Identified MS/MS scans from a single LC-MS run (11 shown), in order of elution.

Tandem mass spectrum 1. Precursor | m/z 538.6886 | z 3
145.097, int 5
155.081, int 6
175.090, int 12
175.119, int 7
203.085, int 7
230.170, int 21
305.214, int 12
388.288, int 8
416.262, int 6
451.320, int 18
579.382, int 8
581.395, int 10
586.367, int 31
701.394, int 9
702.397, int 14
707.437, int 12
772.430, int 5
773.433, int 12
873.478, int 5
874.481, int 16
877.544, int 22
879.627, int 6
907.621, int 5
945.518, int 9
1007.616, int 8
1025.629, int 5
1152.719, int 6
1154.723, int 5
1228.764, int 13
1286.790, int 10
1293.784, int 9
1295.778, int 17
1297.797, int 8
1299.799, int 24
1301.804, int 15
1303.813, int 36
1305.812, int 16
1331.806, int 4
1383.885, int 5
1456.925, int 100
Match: [TMTpro]-K[TMTpro]GLGAQK[TMTpro], probability 90%
Calculated monoisotopic mass: 1613.0446 Da | Precursor error: -0.4 ppm | Species: Mus musculus
Fragment assignments: {"y6+": 877.544, "y1+": 451.320, "y4+": 707.437, "cleaved tag": 305.214, "y2+": 579.382, "a3+": 879.627, "b3+": 907.621}

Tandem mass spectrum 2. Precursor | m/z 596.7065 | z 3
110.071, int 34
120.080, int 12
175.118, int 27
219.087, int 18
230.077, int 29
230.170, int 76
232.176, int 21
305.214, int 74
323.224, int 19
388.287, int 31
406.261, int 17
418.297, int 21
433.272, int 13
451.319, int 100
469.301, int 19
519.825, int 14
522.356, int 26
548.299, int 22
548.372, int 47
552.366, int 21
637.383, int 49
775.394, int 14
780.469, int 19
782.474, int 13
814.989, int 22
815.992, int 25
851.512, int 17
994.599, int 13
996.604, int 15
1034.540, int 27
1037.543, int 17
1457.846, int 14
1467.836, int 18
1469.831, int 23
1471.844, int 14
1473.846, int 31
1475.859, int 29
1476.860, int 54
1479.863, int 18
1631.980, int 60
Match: [TMTpro]-K[TMTpro]AETIGEK[TMTpro], probability 98%
Calculated monoisotopic mass: 1787.0974 Da | Precursor error: +0.1 ppm | Species: Mus musculus
Fragment assignments: {"y1+": 451.319, "cleaved tag": 305.214, "y3+": 637.383, "b3++": 469.301, "y5+": 851.512, "b4++": 519.825}

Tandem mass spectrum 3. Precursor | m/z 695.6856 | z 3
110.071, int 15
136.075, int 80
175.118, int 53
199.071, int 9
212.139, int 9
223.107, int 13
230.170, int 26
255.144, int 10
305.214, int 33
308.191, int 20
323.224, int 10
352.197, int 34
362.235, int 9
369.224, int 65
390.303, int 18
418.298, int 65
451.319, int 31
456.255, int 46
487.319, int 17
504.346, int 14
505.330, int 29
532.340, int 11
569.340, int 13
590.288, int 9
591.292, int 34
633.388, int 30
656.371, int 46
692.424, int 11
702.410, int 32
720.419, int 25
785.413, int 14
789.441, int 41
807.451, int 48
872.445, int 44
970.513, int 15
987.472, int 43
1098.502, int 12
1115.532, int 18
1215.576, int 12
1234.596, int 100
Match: [TMTpro]-LSQSSYQDSESLSPPR, probability 99%
Calculated monoisotopic mass: 2084.0347 Da | Precursor error: +0.1 ppm | Species: Mus musculus
Fragment assignments: {"imm(Y)": 136.075, "b1+": 418.298, "y3+": 369.224, "y1+": 175.118, "b5+": 807.451, "y4+": 456.255, "y6+": 656.371, "y8+": 872.445, "y9+": 987.472, "b5-H2O+": 789.441, "y3-NH3+": 352.197, "cleaved tag": 305.214, "b4-H2O+": 702.410, "b3+": 633.388, "b2+": 505.330, "b4+": 720.419, "a1+": 390.303, "y10+": 1115.532, "b2-H2O+": 487.319, "b6+": 970.513, "y7+": 785.413, "y5+": 569.340, "y10-NH3+": 1098.502, "a4+": 692.424, "y2-NH3+": 255.144}

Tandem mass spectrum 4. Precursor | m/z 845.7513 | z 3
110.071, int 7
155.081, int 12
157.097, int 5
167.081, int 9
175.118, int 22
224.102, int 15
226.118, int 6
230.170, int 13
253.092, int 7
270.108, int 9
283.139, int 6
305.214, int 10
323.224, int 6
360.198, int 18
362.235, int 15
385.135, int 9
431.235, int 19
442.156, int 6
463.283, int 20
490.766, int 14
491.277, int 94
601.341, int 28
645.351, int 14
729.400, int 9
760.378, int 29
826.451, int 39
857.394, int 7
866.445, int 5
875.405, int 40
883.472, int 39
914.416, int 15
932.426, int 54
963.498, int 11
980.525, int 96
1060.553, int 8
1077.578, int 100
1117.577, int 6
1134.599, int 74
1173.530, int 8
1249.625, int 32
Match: [TMTpro]-GEPGDDGPSGLDGPPGPQGLAGQR, probability 99%
Calculated monoisotopic mass: 2534.2322 Da | Precursor error: -0.1 ppm | Species: Mus musculus
Fragment assignments: {"y11+": 1077.578, "y10+": 980.525, "b2+": 491.277, "y12+": 1134.599, "b7+": 932.426, "b6+": 875.405, "y9+": 883.472, "y8+": 826.451, "y13+": 1249.625, "b5+": 760.378, "y6+": 601.341, "y1+": 175.118, "a2+": 463.283, "y4+": 431.235, "y3+": 360.198, "b1+": 362.235, "b7-H2O+": 914.416, "y10++": 490.766, "b4+": 645.351, "int(PG)": 155.081, "y10-NH3+": 963.498, "cleaved tag": 305.214, "int(PGD)": 270.108, "y7+": 729.400, "int(PGDD)": 385.135, "y11-NH3+": 1060.553, "b10+": 1173.530, "b6-H2O+": 857.394, "int(GPQ)": 283.139, "int(PGDDG)": 442.156, "int(PQ)": 226.118, "y12-NH3+": 1117.577, "y9-NH3+": 866.445}

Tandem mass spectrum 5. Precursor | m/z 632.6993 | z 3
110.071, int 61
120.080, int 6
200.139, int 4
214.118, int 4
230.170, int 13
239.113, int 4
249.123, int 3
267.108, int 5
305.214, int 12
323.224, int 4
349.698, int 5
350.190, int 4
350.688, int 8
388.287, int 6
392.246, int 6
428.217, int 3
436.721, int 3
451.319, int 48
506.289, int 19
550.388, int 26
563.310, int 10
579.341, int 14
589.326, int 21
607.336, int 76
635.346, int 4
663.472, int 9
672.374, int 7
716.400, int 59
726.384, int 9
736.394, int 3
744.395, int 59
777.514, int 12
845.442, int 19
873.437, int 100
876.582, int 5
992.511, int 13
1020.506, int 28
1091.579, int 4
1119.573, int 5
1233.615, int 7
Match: [TMTpro]-SNTHEFVNLVK[TMTpro], probability 99%
Calculated monoisotopic mass: 1895.0762 Da | Precursor error: -0.1 ppm | Species: Mus musculus
Fragment assignments: {"b5+": 873.437, "b3+": 607.336, "imm(H)": 110.071, "b4+": 744.395, "a4+": 716.400, "y1+": 451.319, "b6+": 1020.506, "y2+": 550.388, "b3-H2O+": 589.326, "a5+": 845.442, "b2+": 506.289, "a3+": 579.341, "a6+": 992.511, "cleaved tag": 305.214, "y4+": 777.514, "b4-H2O+": 726.384, "y3+": 663.472, "b8+": 1233.615, "imm(F)": 120.080, "b1+": 392.246, "b7+": 1119.573, "int(HE)": 267.108, "y5+": 876.582, "int(TH)": 239.113, "a7+": 1091.579, "int(VN)": 214.118, "b5-H2O++": 428.217}

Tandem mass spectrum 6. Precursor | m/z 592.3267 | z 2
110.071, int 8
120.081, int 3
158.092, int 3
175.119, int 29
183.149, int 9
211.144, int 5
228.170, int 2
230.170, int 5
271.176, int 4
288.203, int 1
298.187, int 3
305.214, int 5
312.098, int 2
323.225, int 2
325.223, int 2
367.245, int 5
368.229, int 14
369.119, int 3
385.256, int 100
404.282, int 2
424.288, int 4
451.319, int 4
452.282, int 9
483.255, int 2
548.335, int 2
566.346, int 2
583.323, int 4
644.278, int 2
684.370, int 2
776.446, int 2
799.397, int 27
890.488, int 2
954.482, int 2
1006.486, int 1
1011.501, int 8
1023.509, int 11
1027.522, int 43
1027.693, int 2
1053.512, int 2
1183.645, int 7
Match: [TMTpro]-FMTDPIR, probability 99%
Calculated monoisotopic mass: 1182.6392 Da | Precursor error: -0.3 ppm | Species: Mus musculus
Fragment assignments: {"y3+": 385.256, "y1+": 175.119, "b4+": 799.397, "y3-NH3+": 368.229, "int(PI-CO)": 183.149, "b1+": 452.282, "precursor+": 1183.645, "y3-H2O+": 367.245, "int(PI)": 211.144, "cleaved tag": 305.214, "b2+": 583.323, "y2-NH3+": 271.176, "a1+": 424.288, "y1-NH3+": 158.092, "imm(F)": 120.081, "b3+": 684.370, "y4-NH3+": 483.255, "y2+": 288.203}

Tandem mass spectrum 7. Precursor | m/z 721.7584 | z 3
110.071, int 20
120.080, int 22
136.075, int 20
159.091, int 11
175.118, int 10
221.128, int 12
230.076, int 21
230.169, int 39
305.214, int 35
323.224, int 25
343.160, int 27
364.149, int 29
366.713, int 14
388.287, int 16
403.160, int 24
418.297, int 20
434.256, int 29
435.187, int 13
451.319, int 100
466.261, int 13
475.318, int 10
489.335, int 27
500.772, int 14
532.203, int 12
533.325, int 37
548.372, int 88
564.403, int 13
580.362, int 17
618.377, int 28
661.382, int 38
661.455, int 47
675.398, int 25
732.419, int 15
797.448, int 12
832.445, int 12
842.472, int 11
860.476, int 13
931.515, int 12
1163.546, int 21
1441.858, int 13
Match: [TMTpro]-LAEGGQASAATLQPLK[TMTpro], probability 99%
Calculated monoisotopic mass: 2162.2556 Da | Precursor error: -1.0 ppm | Species: Mus musculus
Fragment assignments: {"y1+": 451.319, "y3+": 661.455, "cleaved tag": 305.214, "b3+": 618.377, "b2+": 489.335, "b4+": 675.398, "b1+": 418.297, "b5+": 732.419, "y2+": 564.403, "b6+": 860.476, "b7+": 931.515, "b6-H2O+": 842.472}

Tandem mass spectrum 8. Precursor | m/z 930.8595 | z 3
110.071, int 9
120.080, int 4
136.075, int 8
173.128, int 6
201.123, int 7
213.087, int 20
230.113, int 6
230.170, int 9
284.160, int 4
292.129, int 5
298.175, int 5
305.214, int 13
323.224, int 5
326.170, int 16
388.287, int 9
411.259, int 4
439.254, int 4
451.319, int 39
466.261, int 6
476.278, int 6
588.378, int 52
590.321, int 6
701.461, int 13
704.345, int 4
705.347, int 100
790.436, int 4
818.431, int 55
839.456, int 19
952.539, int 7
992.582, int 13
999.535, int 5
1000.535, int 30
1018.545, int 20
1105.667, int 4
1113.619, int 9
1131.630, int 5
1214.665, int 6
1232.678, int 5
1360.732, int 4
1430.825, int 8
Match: [TMTpro]-GNNDILSITQPDIIYQIHK[TMTpro], probability 99%
Calculated monoisotopic mass: 2789.5573 Da | Precursor error: -0.2 ppm | Species: Mus musculus
Fragment assignments: {"b4+": 705.347, "b5+": 818.431, "y2+": 588.378, "y1+": 451.319, "b7-H2O+": 1000.535, "b7+": 1018.545, "int(PD)": 213.087, "int(PDI)": 326.170, "y3+": 701.461, "cleaved tag": 305.214, "y5+": 992.582, "imm(H)": 110.071, "b8-H2O+": 1113.619, "imm(Y)": 136.075, "y9+": 1430.825, "int(LS)": 201.123, "int(LS-CO)": 173.128, "int(TQ)": 230.113, "b9-H2O+": 1214.665, "b3+": 590.321, "b2+": 476.278, "b9+": 1232.678, "b8+": 1131.630, "int(YQ)": 292.129, "a5+": 790.436, "y6+": 1105.667, "int(PDII)": 439.254, "b10+": 1360.732}

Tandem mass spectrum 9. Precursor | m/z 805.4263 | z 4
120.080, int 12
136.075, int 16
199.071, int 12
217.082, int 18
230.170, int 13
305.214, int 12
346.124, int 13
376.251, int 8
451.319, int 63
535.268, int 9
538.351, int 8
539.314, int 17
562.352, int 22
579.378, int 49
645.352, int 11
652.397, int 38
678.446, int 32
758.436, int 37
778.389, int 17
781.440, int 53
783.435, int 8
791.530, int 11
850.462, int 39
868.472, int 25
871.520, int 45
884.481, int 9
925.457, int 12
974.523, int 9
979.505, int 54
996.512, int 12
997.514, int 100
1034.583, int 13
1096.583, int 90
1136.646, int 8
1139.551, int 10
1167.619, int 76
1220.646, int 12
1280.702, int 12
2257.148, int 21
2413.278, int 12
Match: [TMTpro]-DDVSGFVDPGLVLQDAQALHEAGEK[TMTpro], probability 90%
Calculated monoisotopic mass: 3217.6752 Da | Precursor error: +0.3 ppm | Species: Mus musculus
Fragment assignments: {"y1+": 451.319, "y2-H2O+": 562.352, "b5+": 778.389, "cleaved tag": 305.214, "b6+": 925.457, "imm(F)": 120.080, "b8+": 1139.551, "y6+": 974.523, "b2+": 535.268}

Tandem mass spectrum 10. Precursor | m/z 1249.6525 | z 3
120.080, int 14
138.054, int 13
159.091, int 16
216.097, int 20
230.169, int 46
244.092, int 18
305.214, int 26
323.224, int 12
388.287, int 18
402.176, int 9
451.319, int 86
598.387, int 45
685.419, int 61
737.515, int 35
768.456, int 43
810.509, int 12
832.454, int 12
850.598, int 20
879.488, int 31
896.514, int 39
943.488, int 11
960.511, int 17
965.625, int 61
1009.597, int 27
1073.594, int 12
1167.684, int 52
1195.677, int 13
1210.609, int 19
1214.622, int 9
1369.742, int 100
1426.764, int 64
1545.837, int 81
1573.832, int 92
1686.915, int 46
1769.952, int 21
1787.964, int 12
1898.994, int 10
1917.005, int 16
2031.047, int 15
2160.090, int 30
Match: [TMTpro]-K[TMTpro]IDSDSDGFLTENELSQWIQM[Oxidation]SFK[TMTpro], probability 99%
Calculated monoisotopic mass: 3745.9331 Da | Precursor error: +0.7 ppm | Species: Mus musculus
Fragment assignments: {"b7+": 1369.742, "b9+": 1573.832, "y1+": 451.319, "a9+": 1545.837, "b8+": 1426.764, "b3+": 965.625, "y3+": 685.419, "b5+": 1167.684, "b10+": 1686.915, "y2+": 598.387, "y4-CH4SO+": 768.456, "y5-CH4SO+": 896.514, "b1+": 737.515, "b14+": 2160.090, "y6-CH4SO+": 1009.597, "cleaved tag": 305.214, "b11-H2O+": 1769.952, "int(SQ)": 216.097, "b2+": 850.598, "int(EN)": 244.092, "y5+": 960.511, "b12+": 1917.005, "imm(W)": 159.091, "b13+": 2031.047, "imm(F)": 120.080, "y7-CH4SO+": 1195.677, "y4+": 832.454, "b11+": 1787.964, "y6+": 1073.594, "y5-NH3+": 943.488, "b12-H2O+": 1898.994, "int(SQW)": 402.176}

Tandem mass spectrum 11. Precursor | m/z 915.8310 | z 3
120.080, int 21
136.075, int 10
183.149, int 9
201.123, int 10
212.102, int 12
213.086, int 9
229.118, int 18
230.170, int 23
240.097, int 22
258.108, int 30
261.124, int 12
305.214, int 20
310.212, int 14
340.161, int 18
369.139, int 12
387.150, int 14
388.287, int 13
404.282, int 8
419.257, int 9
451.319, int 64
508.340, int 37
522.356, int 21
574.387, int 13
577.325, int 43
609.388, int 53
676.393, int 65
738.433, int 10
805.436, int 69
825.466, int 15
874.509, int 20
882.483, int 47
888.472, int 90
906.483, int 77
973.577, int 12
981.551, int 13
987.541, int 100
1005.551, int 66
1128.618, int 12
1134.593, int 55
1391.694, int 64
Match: [TMTpro]-NSAVETVEQELLFVGSETGK[TMTpro], probability 99%
Calculated monoisotopic mass: 2744.4729 Da | Precursor error: -0.6 ppm | Species: Mus musculus
Fragment assignments: {"b7-H2O+": 987.541, "b6-H2O+": 888.472, "b6+": 906.483, "b5+": 805.436, "b7+": 1005.551, "b4+": 676.393, "y1+": 451.319, "b10+": 1391.694, "b8+": 1134.593, "y3+": 609.388, "y6+": 882.483, "b3+": 577.325, "y2+": 508.340, "int(EQ)": 258.108, "int(EQ-H2O)": 240.097, "imm(F)": 120.080, "cleaved tag": 305.214, "int(VE)": 229.118, "y5+": 825.466, "int(EQE)": 387.150, "y7+": 981.551, "y8+": 1128.618, "int(EQE-H2O)": 369.139, "int(TV)": 201.123, "y4+": 738.433, "b1+": 419.257}

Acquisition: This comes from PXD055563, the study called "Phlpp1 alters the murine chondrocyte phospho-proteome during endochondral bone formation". The sample analysed here came from Mus musculus. The sample: material: chondrocytes; extract: total protein (unenriched); fraction: 09. The protease here was trypsin. Mass spectrometer used: Orbitrap Fusion Lumos.